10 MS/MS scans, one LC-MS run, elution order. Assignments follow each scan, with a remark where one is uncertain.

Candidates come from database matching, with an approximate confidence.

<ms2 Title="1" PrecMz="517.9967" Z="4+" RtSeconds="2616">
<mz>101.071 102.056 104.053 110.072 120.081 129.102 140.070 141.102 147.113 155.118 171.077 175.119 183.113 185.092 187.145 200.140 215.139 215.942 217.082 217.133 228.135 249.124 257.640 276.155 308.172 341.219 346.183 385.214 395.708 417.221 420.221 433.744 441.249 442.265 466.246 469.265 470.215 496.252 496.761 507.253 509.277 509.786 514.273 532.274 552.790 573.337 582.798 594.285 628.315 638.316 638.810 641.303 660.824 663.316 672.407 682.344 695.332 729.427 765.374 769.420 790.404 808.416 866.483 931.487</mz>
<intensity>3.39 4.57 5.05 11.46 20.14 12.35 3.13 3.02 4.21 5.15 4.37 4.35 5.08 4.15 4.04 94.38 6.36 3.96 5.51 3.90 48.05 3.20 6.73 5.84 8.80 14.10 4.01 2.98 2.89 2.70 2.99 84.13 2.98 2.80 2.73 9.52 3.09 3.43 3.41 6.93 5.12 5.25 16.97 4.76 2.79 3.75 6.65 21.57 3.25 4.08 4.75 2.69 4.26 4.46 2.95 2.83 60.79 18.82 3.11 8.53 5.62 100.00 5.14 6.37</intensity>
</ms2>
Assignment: FPSEMNAQGDKVHNPAGNR (secure)
Monoisotopic mass: 2067.9545 Da
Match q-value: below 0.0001
Organism: Mus musculus
Peak labels:
immonium Q: 101.071
immonium E: 102.056
immonium M: 104.053
immonium H: 110.072
immonium F: 120.081
y1: 175.119
a2: 217.133
y5-NH3++: 249.124
y5++: 257.640
y3: 346.183
y4: 417.221
y5: 514.273
y11++: 582.798
y6: 628.315
y12-NH3++: 638.316
y18+++: 641.303
y13++: 682.344
y7: 765.374
Likely also present: NILTSSTGSR (2+, m/z 518.28): b2 228.135, b3 341.219, y4 420.221, b4 442.265, y5 507.253, y6 594.285, y7 695.332, y8 808.416

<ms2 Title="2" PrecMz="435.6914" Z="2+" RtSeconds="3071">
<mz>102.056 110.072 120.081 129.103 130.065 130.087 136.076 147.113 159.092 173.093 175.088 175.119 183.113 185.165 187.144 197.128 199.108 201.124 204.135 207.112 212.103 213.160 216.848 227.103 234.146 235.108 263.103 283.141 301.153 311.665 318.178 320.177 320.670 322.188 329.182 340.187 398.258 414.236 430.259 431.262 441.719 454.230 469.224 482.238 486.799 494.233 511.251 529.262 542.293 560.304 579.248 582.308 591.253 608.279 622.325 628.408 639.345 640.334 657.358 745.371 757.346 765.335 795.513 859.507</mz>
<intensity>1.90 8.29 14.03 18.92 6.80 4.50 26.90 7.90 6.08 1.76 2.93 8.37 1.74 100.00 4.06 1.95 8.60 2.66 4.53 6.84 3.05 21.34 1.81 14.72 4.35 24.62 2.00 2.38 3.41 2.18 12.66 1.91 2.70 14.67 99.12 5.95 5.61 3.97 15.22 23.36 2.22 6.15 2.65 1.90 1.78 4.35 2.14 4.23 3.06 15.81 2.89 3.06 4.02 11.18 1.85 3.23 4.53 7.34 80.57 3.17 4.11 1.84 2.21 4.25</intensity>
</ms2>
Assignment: DFNGDFR (probable)
Monoisotopic mass: 869.3668 Da
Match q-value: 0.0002
Organism: Mus musculus
Peak labels:
immonium F: 120.081
y1: 175.119
a2: 235.108
b2: 263.103
y2: 322.188
y4: 494.233
y5-NH3: 591.253
y5: 608.279
Likely also present: VIPELNGK (2+, m/z 435.26): y1 147.113, y2 204.135, b2 213.160, y3 318.178, y4 431.262, y5 560.304, y6 657.358

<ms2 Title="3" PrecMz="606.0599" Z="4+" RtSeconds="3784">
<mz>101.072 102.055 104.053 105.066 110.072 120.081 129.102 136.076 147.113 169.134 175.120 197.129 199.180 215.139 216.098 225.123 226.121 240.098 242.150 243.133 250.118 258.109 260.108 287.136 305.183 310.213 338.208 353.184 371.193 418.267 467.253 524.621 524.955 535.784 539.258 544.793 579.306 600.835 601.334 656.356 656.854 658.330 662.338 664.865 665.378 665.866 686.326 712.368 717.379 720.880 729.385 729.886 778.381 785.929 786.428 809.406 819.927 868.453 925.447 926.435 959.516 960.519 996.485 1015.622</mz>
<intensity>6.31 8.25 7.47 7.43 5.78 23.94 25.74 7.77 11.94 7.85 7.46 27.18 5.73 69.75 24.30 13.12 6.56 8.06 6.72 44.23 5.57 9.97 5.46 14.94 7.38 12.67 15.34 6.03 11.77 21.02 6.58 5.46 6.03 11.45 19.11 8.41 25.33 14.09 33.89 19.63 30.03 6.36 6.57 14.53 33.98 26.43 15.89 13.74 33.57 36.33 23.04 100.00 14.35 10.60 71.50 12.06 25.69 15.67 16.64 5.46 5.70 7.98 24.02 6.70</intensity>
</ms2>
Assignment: HVSSGAFPPSTNEHLKEDLSLR (uncertain)
Peak labels:
immonium E: 102.055
immonium H: 110.072
immonium F: 120.081
y1: 175.120
b6: 539.258
y15+++: 579.306
a7: 658.330
b7: 686.326
y14++: 819.927
y15++: 868.453
Likely also present: ELIEQLQNKPSDLGTK (3+, m/z 605.00): y1 147.113, b2 243.133, y3 305.183, y4 418.267, y7 717.379, y9 959.516

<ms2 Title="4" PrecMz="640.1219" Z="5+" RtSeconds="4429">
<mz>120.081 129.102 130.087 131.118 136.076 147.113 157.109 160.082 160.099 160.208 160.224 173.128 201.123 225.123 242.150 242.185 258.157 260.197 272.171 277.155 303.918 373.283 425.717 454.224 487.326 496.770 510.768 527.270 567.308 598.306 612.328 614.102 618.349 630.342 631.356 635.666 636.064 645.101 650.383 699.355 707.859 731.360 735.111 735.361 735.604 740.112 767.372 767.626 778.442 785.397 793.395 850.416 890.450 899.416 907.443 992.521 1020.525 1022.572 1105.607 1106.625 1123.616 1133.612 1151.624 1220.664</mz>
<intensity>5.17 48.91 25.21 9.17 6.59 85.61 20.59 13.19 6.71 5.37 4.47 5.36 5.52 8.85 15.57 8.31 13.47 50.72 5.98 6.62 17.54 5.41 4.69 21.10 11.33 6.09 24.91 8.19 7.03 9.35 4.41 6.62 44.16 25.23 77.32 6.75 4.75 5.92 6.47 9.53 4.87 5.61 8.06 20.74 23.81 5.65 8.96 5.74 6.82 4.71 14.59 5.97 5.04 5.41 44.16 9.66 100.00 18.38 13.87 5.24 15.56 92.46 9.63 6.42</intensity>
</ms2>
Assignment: IQQLEEAHQAETEALRHELAEATASQHR (uncertain)
Peak labels:
y1-H2O: 157.109
b2-NH3: 225.123
b2: 242.150
y4: 527.270
y5: 598.306
b5: 612.328
y6: 699.355
y8: 899.416
Likely also present: RTPFGAYGGLLK (2+, m/z 640.36): y1 147.113, b2 258.157, y2 260.197, y3 373.283, y5 487.326, y6 650.383, y8 778.442, b7 793.395, b8 850.416, b9 907.443, b10 1020.525, y10 1022.572, y11 1123.616, b11 1133.612

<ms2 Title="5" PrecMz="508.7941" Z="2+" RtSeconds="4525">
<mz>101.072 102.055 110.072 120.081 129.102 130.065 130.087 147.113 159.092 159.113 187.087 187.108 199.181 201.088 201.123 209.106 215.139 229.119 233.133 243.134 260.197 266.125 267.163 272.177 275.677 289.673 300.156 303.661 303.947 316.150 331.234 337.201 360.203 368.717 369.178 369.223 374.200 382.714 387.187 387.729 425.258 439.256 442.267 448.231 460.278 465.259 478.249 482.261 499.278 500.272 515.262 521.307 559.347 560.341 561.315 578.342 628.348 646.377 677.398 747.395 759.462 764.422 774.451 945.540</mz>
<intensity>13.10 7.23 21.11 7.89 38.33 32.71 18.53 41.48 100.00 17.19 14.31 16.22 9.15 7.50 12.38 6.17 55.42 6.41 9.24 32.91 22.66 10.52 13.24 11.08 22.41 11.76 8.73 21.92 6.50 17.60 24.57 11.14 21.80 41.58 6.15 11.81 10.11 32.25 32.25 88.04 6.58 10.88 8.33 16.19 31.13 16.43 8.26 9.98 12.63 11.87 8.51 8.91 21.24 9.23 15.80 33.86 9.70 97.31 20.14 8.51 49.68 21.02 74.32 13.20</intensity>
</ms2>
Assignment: IEPGVNFLK (secure)
Monoisotopic mass: 1015.5702 Da
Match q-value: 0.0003
Organism: Mus musculus
Peak labels:
immonium E: 102.055
immonium F: 120.081
y1-H2O: 129.102
y1-NH3: 130.087
y1: 147.113
a2: 215.139
b2: 243.134
y2: 260.197
y7++: 387.729
internal PGVNF: 515.262
y4: 521.307
internal PGVNFL: 628.348
y6: 677.398
y7: 774.451
Likely also present: KAHQLWLSVEALK (3+, m/z 508.30): y3 331.234, b3 337.201, y4 460.278, b4 465.259, y5 559.347, b5 578.342, y6 646.377, y7 759.462, b6 764.422, y8 945.540

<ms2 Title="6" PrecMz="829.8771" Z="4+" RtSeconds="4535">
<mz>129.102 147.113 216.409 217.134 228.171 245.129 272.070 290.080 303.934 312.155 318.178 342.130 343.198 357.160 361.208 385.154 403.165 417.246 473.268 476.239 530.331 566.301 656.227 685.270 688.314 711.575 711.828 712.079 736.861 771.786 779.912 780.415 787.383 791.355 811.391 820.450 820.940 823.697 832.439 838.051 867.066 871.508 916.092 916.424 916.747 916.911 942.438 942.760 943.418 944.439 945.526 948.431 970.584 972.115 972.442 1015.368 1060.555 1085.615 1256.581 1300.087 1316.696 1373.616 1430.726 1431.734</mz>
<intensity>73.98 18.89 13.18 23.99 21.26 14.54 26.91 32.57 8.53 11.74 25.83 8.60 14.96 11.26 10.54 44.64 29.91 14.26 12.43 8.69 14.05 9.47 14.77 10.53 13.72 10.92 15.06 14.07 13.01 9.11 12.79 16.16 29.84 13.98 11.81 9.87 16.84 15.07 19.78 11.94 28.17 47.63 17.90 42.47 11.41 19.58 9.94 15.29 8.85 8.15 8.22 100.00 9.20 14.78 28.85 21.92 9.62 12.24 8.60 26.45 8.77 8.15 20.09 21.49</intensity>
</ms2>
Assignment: EC(cam)LAPFSGGSFFEHEGRPLC(cam)ENHFHAQR (probable)
Monoisotopic mass: 3315.4727 Da
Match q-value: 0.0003
Organism: Mus musculus
Peak labels:
b2-H2O: 272.070
b2: 290.080
b3-H2O: 385.154
b3: 403.165
y13++: 811.391
y21+++: 838.051
y22+++: 867.066
y23+++: 916.092
y23+++ isotope: 916.424
y15++: 944.439
y24+++: 948.431
y25+++: 972.115
y25+++ isotope: 972.442
y21++: 1256.581
y22++: 1300.087
y23++: 1373.616
Likely also present: VKDTEDVPMILVGNK (2+, m/z 829.45): y1 147.113, b2 228.171, y3 318.178, b3 343.198, y4 417.246, y5 530.331, b6 688.314, b7 787.383, y8 871.508, y13 1430.726

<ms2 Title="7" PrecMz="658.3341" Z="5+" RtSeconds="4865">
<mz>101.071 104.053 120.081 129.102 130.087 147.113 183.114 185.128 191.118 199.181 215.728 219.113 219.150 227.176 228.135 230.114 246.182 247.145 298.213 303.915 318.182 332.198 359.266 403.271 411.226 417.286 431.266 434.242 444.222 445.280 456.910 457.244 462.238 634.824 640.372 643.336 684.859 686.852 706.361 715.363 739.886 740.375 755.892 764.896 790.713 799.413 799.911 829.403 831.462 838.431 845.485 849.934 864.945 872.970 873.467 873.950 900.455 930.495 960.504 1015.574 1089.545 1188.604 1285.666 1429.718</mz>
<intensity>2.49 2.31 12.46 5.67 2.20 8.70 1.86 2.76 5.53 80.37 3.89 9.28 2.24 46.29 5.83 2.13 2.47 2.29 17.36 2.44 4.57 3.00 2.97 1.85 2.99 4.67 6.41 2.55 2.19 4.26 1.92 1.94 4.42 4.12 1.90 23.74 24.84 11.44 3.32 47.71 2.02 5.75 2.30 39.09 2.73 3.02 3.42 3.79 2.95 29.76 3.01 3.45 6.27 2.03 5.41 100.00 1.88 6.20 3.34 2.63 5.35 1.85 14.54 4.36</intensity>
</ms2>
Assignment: LNSEGKLEQTVSMATTTQPMTQHLHITYK (probable)
Monoisotopic mass: 3286.6326 Da
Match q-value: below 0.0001
Organism: Mus musculus
Peak labels:
immonium Q: 101.071
immonium M: 104.053
y1-H2O: 129.102
y1-NH3: 130.087
y1: 147.113
b2: 228.135
y3: 411.226
y11+++: 456.910
y11+++ isotope: 457.244
b12-H2O++: 634.824
y11++: 684.859
y12-H2O++: 739.886
y12-NH3++: 740.375
y13++: 799.413
y13++ isotope: 799.911
y14++: 849.934
y15++: 900.455

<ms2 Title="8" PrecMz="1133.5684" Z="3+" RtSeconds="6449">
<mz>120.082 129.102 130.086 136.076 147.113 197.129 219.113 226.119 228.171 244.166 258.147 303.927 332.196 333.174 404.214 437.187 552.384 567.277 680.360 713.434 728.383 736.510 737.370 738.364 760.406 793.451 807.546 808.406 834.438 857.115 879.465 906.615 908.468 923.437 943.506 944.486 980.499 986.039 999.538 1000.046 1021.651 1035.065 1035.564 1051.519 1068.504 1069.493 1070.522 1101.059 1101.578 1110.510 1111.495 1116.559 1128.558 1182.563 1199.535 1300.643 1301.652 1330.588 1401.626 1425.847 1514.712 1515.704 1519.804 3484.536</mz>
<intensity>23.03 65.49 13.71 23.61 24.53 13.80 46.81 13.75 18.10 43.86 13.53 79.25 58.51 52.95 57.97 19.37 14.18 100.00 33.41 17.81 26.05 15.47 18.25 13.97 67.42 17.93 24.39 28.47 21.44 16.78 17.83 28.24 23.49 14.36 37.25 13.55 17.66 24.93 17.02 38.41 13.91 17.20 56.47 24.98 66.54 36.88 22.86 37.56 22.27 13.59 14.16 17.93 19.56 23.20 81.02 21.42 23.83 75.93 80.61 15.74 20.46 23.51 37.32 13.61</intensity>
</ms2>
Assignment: VKKPVIAAVNGYALGGGC(cam)ELAMMC(cam)DIIYAGEK (secure)
Monoisotopic mass: 3397.6906 Da
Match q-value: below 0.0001
Organism: Mus musculus
Peak labels:
y1-H2O: 129.102
y1-NH3: 130.086
immonium Y: 136.076
y1: 147.113
internal PV: 197.129
b2: 228.171
y2-H2O: 258.147
y3: 333.174
y4: 404.214
b5: 552.384
y5: 567.277
y6: 680.360
b7: 736.510
y7: 793.451
b8: 807.546
b9: 906.615
y8: 908.468
b20++: 999.538
b20++ isotope: 1000.046
b21++: 1035.065
y9: 1068.504
y10: 1199.535
y11: 1330.588
y12: 1401.626
y13: 1514.712
y13 isotope: 1515.704

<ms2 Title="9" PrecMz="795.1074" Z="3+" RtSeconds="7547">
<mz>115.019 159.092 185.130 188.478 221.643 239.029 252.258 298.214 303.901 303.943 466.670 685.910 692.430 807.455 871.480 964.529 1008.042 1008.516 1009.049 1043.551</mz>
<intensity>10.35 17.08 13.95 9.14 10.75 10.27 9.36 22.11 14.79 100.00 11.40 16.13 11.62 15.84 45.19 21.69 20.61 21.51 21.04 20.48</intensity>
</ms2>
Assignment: ALLASWGAQDSATLDALLAALRR (probable)
Monoisotopic mass: 2382.3019 Da
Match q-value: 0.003
Organism: Mus musculus
Peak labels:
immonium W: 159.092
b2: 185.130
b3: 298.214
y13++: 685.910
y15++: 807.455
y17++: 871.480
y18++: 964.529
y19++: 1008.042
y20++: 1043.551

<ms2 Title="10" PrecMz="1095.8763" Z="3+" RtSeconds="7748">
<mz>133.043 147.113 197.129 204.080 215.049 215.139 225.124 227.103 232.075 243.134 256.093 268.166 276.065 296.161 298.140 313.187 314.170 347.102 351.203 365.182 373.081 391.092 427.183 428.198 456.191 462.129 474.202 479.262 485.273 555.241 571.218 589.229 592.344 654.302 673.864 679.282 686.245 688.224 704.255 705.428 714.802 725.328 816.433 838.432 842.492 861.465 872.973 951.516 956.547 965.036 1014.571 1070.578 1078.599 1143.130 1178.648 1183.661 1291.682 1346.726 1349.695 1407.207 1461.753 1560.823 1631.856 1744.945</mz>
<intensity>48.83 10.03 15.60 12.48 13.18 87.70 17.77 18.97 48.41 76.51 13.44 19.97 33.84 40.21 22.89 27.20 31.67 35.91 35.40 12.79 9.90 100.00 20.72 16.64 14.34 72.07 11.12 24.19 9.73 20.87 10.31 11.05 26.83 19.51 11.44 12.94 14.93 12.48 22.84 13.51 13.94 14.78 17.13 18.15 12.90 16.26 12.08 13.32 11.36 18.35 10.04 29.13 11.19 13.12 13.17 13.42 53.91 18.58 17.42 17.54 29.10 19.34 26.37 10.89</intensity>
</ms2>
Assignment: ELAC(cam)DDPEAEQVALLAVDYLNNHLLQGFK (secure)
Monoisotopic mass: 3284.6023 Da
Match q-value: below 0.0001
Organism: Mus musculus
Peak labels:
immonium C(cam): 133.043
y1: 147.113
internal AC(cam)-CO: 204.080
a2: 215.139
b2-H2O: 225.124
internal PE: 227.103
internal AC(cam): 232.075
b2: 243.134
internal C(cam)D: 276.065
b3-H2O: 296.161
internal PEA: 298.140
b3: 314.170
internal AC(cam)D: 347.102
y3: 351.203
internal C(cam)DD: 391.092
internal PEAE: 427.183
b4-H2O: 456.191
internal AC(cam)DD: 462.129
b4: 474.202
y4: 479.262
internal PEAEQ: 555.241
b5-H2O: 571.218
b5: 589.229
y5: 592.344
y11++: 673.864
b6-H2O: 686.245
b6: 704.255
y6: 705.428
y14++: 816.433
y7: 842.492
y15++: 872.973
y17++: 965.036
y18++: 1014.571
y9: 1070.578
y19++: 1078.599
y20++: 1143.130
y21++: 1178.648
y10: 1183.661
y23++: 1291.682
y11: 1346.726
y12: 1461.753
y13: 1560.823
y14: 1631.856
y15: 1744.945

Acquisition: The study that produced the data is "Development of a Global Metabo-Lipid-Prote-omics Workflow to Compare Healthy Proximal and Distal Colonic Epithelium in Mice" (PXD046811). In terms of species, the sample is from Mus musculus. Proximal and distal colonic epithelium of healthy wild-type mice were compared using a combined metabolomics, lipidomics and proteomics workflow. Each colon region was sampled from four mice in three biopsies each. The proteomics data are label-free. Experimental condition: genotype: wild type; health: healthy. Digestion protease: trypsin. These are HCD spectra acquired on Q Exactive HF-X.